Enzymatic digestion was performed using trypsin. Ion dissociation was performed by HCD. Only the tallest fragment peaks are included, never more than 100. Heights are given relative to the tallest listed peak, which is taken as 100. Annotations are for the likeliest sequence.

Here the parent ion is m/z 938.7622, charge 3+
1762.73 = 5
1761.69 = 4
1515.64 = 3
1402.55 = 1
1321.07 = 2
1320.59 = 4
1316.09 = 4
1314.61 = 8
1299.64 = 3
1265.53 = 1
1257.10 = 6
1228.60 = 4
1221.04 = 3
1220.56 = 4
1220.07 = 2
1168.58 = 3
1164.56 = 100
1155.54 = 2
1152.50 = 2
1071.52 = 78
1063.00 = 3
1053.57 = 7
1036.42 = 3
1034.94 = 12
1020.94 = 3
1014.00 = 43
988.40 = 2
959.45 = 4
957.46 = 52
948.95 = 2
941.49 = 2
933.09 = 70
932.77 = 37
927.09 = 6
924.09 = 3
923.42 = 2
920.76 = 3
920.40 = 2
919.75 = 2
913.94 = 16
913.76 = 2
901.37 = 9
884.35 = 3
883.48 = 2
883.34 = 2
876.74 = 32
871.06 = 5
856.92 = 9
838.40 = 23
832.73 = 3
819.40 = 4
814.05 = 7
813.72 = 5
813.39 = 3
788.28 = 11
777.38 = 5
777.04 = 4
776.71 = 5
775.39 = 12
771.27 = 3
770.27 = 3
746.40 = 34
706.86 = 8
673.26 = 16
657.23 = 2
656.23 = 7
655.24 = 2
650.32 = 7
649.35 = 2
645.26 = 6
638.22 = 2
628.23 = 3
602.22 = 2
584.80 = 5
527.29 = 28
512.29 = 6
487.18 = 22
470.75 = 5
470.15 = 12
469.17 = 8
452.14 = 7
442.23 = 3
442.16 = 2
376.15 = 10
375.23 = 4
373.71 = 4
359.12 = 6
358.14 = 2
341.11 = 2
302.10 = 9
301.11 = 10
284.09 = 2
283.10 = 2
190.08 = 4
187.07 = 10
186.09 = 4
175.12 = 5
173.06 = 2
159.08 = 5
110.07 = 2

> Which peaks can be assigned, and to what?
175.12 is y1 +R | 375.23 is y3 +SI | 512.29 is y4 +H | 649.35 is y5 +H | 746.40 is y6 +P | 373.71 is y6(2+) | 442.23 is y7(2+) +H | 470.75 is y8(2+) +G | 1053.57 is y9 +L | 527.29 is y9(2+) | 1168.58 is y10 +D | 584.80 is y10(2+) | 1299.64 is y11 +M | 650.32 is y11(2+) | 706.86 is y12(2+) +L | 775.39 is y13(2+) +H | 856.92 is y14(2+) +Y | 913.94 is y15(2+) +N | 957.46 is y16(2+) +S | 1014.00 is y17(2+) +L | 1071.52 is y18(2+) +D | 1164.56 is y19(2+) +W | 1257.10 is y21(2+) +GQ | 838.40 is y21(3+) | 1314.61 is y22(2+) +D | 876.74 is y22(3+) | 187.07 is b2 +GE | 302.10 is b3 +D | 359.12 is b4 +G | 487.18 is b5 +Q | 673.26 is b6 +W | 788.28 is b7 +D | 901.37 is b8 +L | 988.40 is b9 +S | 1402.55 is b12 +NYH | 1515.64 is b13 +L | 1034.94 is b18(2+) | 1320.59 is b23(2+) | 948.95 is y16-NH3(2+) | 1063.00 is y18-NH3(2+) | 1155.54 is y19-H2O(2+) | 1220.07 is y20-NH3(2+) | 284.09 is b3-H2O | 341.11 is b4-H2O | 469.17 is b5-H2O | 470.15 is b5-NH3 | 655.24 is b6-H2O | 656.23 is b6-NH3 | 770.27 is b7-H2O | 159.08 is a2 | 645.26 is a6 | 932.77 is precursor-H2O(3+) | 933.09 is precursor-NH3(3+) | 173.06 is int(DG) | 186.09 is int(GQ) | 301.11 is int(DGQ) | 110.07 is immonium H

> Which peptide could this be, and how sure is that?
GEDGQWDLSNYHLMDLGHPHHSIR
Match confidence: almost certain, 99%